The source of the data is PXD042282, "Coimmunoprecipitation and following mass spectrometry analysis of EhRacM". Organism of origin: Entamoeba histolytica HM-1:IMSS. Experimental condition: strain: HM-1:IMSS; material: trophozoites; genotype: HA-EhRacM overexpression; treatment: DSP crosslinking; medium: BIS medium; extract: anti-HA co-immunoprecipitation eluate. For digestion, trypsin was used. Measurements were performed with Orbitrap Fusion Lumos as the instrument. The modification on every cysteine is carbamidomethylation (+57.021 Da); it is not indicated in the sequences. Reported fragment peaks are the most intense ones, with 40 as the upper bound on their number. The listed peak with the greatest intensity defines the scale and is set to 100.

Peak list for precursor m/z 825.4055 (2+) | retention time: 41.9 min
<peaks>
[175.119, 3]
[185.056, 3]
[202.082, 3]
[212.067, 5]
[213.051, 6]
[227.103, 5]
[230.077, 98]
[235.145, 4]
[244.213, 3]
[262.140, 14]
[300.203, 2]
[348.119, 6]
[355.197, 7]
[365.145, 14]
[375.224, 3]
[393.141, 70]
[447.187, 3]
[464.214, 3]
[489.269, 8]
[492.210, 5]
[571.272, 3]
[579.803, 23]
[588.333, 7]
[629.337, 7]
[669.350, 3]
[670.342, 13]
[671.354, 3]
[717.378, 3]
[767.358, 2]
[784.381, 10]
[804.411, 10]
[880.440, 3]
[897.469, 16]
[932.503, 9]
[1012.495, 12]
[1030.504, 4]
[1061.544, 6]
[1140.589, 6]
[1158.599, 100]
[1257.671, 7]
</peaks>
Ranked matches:
1. DNYVPEKSEVNIDK - 0.99
Modified residues: none
Chemical formula: C71H112N18O27
Theoretical neutral mass: 1648.7944 Da
Precursor mass error: +1.2 ppm
Bonds covered: 11 of 13
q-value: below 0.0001
Neutral mass: 1648.796 Da
Residues the ladder does not order: D1-N2, D13-K14
Fragment matches: 262.140 [y2], 375.224 [y3], 489.269 [y4], 588.333 [y5], 717.378 [y6], 804.411 [y7], 932.503 [y8], 1061.544 [y9], 1158.599 [y10], 579.803 [y10^2], 1257.671 [y11], 629.337 [y11^2], 230.077 [b2], 393.141 [b3], 492.210 [b4], 1140.589 [y10-H2O], 212.067 [b2-H2O], 213.051 [b2-NH3], 202.082 [a2], 365.145 [a3], 464.214 [a4], 227.103 [int(PE)], 355.197 [int(PEK)], 571.272 [int(PEKSE)], 670.342 [int(PEKSEV)]